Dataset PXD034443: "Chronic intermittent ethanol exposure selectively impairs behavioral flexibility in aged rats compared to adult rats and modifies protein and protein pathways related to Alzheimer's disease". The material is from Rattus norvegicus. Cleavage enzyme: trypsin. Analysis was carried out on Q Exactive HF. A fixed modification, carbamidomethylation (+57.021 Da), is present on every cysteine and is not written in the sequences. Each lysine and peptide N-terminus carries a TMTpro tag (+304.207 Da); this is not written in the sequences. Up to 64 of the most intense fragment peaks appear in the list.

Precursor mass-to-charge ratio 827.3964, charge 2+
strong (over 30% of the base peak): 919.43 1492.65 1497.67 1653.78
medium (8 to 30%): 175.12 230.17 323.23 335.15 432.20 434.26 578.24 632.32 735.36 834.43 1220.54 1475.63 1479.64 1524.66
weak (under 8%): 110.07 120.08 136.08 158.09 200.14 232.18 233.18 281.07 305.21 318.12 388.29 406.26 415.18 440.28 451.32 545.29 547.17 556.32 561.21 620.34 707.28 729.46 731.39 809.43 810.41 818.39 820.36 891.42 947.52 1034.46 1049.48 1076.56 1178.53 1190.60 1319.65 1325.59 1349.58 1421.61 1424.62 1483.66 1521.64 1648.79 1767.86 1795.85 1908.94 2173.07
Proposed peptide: EWDVLENECR, probability 0.99
Mods: only the fixed ones
Formula: C64[13C]7H109N17[15N]2O24S
Precursor mass error: -0.4 ppm
Matched intensity: 43%
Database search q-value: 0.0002
Fragment ions:
* 1653.78 = precursor
* 919.43 = y7
* 735.36 = b3
* 1220.54 = y9
* 335.15 = y2
* 834.43 = b4
* 578.24 = y4
* 175.12 = y1
* 434.26 = b1
* 947.52 = b5
* 1076.56 = b6
* 1034.46 = y8
* 305.21 = intact tag
* 318.12 = y2-NH3
* 820.36 = y6
* 707.28 = y5
* 1319.65 = b8
* 158.09 = y1-NH3
* 561.21 = y4-NH3
* 406.26 = a1
* 1190.60 = b7
* 620.34 = b2
* 818.39 = precursor-H2O^2